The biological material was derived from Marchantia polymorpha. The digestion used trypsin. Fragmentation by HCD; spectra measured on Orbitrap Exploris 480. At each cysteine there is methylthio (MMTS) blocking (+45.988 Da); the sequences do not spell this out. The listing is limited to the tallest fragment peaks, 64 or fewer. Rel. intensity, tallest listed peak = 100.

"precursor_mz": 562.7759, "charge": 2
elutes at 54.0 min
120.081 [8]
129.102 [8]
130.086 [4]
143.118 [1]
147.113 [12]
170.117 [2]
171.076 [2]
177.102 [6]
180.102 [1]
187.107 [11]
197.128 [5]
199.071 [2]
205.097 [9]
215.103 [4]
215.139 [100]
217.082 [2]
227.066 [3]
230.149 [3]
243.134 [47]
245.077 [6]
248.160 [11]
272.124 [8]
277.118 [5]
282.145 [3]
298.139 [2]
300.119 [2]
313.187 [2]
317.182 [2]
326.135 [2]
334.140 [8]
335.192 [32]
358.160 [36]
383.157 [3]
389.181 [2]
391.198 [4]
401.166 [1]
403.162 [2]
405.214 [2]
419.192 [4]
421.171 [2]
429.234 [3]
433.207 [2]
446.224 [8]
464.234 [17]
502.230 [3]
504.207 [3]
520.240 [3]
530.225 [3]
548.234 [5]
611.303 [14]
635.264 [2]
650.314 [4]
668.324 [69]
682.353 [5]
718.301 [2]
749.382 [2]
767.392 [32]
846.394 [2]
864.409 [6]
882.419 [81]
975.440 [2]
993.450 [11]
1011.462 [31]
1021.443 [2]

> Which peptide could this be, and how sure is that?
LEDVGFESTK
Confidence in the match: 99%

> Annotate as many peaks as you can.
120.081: imm F
129.102: y1-H2O
130.086: y1-NH3
147.113: y1
177.102: GF-CO internal
187.107: DV-CO internal
199.071: ES-H2O internal
205.097: GF internal
215.103: DV internal
215.139: a2
217.082: ES internal
227.066: ED-H2O internal
230.149: y2-H2O
243.134: b2
245.077: ED internal
248.160: y2
272.124: DVG internal
277.118: FE internal
317.182: y3-H2O
334.140: GFE internal
335.192: y3
358.160: b3
401.166: EDVG internal
419.192: DVGF internal
421.171: GFES internal
433.207: VGFE internal
446.224: y4-H2O
464.234: y4
611.303: y5
650.314: y6-H2O
668.324: y6
749.382: y7-H2O
767.392: y7
864.409: y8-H2O
882.419: y8
993.450: y9-H2O
1011.462: y9